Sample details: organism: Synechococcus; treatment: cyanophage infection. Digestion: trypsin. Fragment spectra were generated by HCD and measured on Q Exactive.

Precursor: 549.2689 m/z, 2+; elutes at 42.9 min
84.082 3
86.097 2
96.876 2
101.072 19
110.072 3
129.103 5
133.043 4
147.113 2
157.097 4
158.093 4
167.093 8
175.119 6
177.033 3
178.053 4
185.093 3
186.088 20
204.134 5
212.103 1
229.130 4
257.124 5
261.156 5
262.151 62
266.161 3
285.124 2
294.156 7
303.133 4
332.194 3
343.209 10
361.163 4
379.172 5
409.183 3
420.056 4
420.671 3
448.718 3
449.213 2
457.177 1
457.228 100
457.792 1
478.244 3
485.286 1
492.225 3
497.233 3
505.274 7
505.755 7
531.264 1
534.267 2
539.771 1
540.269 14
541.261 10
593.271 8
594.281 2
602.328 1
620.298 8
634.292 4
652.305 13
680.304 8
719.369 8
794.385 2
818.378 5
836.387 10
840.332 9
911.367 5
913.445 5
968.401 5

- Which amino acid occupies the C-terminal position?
  Arginine, R.

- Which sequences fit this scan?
  SPH(cam)VDKDSR (0.90)

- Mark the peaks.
    84.082 immonium K-NH3
  110.072 immonium H
  157.097 a2
  158.093 y1-NH3
  175.119 y1
  185.093 b2
  262.151 y2
  266.161 int H(cam)V-CO
  294.156 int H(cam)V
  361.163 b3-H2O
  379.172 b3
  409.183 int H(cam)VD
  448.718 y7-NH3++
  457.228 y7++
  478.244 b4
  505.274 y4
  505.755 y8++
  540.269 precursor-H2O++
  593.271 b5
  620.298 y5
  719.369 y6
  818.378 b7-H2O
  836.387 b7
  913.445 y7

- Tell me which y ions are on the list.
  y1, y2, y4, y5, y6, y7 and y8.